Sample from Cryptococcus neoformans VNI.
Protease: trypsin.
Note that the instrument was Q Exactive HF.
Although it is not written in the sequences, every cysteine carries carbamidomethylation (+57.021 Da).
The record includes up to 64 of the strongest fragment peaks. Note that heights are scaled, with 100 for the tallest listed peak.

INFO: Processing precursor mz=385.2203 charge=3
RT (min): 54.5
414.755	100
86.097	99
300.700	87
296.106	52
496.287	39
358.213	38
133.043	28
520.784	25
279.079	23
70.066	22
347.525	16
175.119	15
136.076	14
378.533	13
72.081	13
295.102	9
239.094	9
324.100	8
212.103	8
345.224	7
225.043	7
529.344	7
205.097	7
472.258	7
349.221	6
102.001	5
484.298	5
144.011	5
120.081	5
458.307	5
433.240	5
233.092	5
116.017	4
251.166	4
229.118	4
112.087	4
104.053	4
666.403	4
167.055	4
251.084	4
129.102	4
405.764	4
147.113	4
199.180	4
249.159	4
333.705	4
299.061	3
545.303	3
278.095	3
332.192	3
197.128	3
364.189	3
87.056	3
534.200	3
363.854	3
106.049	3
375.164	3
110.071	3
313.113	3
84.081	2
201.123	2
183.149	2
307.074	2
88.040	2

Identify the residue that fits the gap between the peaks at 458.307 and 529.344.
The gap comes to 71.037. The residue that fits is alanine (A), residue mass 71.037.

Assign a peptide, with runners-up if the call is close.
LPNYHAIGIR 0.99

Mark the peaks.
175.12 (y1) | 345.22 (y3) | 458.31 (y4) | 529.34 (y5) | 666.40 (y6) | 333.71 (y6^2+) | 472.26 (y8^2+) | 520.78 (y9^2+) | 347.53 (y9^3+) | 183.15 (a2) | 375.16 (int. PNY) | 70.07 (P immonium) | 86.10 (L/I immonium) | 87.06 (N immonium) | 110.07 (H immonium) | 112.09 (R-17 immonium) | 136.08 (Y immonium)